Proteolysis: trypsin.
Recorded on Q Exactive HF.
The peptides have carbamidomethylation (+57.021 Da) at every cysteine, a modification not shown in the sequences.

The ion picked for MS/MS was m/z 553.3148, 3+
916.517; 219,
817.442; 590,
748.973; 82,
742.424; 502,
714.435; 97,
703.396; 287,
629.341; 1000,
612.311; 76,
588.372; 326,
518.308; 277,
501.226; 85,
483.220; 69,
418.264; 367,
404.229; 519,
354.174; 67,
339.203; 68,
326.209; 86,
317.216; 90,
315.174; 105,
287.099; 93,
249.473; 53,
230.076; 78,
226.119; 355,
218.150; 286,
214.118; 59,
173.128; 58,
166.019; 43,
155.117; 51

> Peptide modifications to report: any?
No.

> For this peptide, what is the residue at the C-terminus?
The residue is lysine (K).

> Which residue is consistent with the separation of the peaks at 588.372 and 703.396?
A gap of 115.024 fits aspartate (D), residue mass 115.027.

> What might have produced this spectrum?
KFGAPQIVNDGITVAK
Assignment confidence: 95%
Not ruled out: none close

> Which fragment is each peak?
629.34 -> b6, 817.44 -> y8, 404.23 -> b4, 742.42 -> b7, 418.26 -> y4, 226.12 -> int(PQ), 588.37 -> y6, 703.40 -> y7, 218.15 -> y2, 916.52 -> y9, 315.17 -> b6++, 714.44 -> a7, 287.10 -> int(NDG), 317.22 -> y3, 230.08 -> int(ND), 612.31 -> b6-NH3, 339.20 -> int(PQI), 214.12 -> int(VN)